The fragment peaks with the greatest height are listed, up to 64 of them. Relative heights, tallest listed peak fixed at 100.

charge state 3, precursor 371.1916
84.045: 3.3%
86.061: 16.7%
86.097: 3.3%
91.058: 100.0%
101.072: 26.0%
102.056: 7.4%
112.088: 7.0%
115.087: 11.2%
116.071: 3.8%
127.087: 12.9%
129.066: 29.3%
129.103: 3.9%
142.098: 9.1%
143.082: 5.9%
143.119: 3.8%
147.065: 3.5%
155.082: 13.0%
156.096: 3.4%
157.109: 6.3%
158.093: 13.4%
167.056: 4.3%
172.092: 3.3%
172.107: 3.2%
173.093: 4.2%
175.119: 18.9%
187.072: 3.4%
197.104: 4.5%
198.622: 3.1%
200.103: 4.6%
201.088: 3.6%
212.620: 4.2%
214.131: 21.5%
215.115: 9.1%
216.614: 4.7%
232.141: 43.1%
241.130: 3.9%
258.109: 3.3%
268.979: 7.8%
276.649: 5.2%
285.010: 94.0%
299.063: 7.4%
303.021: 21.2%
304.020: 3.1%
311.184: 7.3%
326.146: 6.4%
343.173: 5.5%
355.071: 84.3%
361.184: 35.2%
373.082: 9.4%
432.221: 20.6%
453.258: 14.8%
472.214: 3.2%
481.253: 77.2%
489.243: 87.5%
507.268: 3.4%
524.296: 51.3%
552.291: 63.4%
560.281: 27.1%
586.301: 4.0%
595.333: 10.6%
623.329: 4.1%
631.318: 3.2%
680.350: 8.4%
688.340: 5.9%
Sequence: RGPP(ox)GAAGAEGR (prob. 0.90)
Modified residues: oxidation on P4
Molecular formula: C44H74N18O16
Theoretical neutral mass: 1110.5530 Da
Precursor neutral mass: 1110.553 Da
Order not shown by the fragments: R1-G2
Peak assignments:
175.119 y1
232.141 y2
361.184 y3
432.221 y4
216.614 y4++
489.243 y5
560.281 y6
631.318 y7
688.340 y8
214.131 b2
311.184 b3
156.096 b3++
212.620 b4++
481.253 b5
241.130 b5++
552.291 b6
276.649 b6++
623.329 b7
680.350 b8
157.109 y1-H2O
158.093 y1-NH3
215.115 y2-NH3
343.173 y3-H2O
172.092 y3-H2O++
472.214 y5-NH3
197.104 b2-NH3
453.258 a5
524.296 a6
595.333 a7
101.072 int(GA-CO)
115.087 int(AA-CO)
127.087 int(GP-CO)
129.066 int(GA)
143.082 int(AA)
155.082 int(GP)
173.093 int(AE-CO)
187.072 int(EG)
200.103 int(GAA)
201.088 int(AE)
258.109 int(GAE)
84.045 Imm-E-H2O
102.056 Imm-E
112.088 Imm-R-NH3

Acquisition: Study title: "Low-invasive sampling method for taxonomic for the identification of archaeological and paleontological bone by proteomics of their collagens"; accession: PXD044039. The study tests a low-invasive bone sampling method using dermatological skin tape-discs, compared with bag, eraser, swab, buffer and destructive sampling, for collagen-based taxonomic identification of archaeological and paleontological bones. Bone micro-powder is digested and analysed by MALDI FTICR MS and LC-MS/MS. The digestion used trypsin. Spectra from Q Exactive Plus.